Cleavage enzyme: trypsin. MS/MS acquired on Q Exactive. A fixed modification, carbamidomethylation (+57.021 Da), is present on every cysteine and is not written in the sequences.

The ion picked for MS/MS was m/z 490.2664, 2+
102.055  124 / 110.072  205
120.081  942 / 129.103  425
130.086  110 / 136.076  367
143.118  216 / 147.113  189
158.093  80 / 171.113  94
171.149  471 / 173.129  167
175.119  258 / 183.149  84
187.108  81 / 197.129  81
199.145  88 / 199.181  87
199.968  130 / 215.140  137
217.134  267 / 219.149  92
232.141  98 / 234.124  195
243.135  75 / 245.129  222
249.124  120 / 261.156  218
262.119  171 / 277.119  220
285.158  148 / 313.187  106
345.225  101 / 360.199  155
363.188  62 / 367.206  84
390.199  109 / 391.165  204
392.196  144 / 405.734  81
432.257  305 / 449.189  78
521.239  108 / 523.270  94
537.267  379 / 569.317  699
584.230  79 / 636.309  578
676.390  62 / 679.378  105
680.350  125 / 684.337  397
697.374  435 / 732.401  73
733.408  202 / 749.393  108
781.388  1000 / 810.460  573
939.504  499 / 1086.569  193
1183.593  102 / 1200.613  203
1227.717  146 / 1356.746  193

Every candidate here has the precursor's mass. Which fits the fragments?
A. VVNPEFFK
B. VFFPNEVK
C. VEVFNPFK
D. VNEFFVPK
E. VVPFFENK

Answer: E
b and y ion matches: 4 for A, 1 for B, 1 for C, 1 for D and 7 for E.

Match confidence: secure
Annotated peaks: imm(E) 102.055, imm(F) 120.081, y1-H2O 129.103, y1-NH3 130.086, y1 147.113, a2 171.149, b2 199.145, y2 261.156, y3 390.199, int FEN 391.165, int PFF 392.196, int PFFE 521.239, y4 537.267, y5 684.337, y6 781.388
Probable co-eluting peptide: VGINFELQHSLGR, charge 3, m/z 490.60; its peaks: y1 175.119, y2 232.141, y3 345.225, y4 432.257, y5 569.317, y6 697.374, y7 810.460, y8 939.504, y9 1086.569, y10 1200.613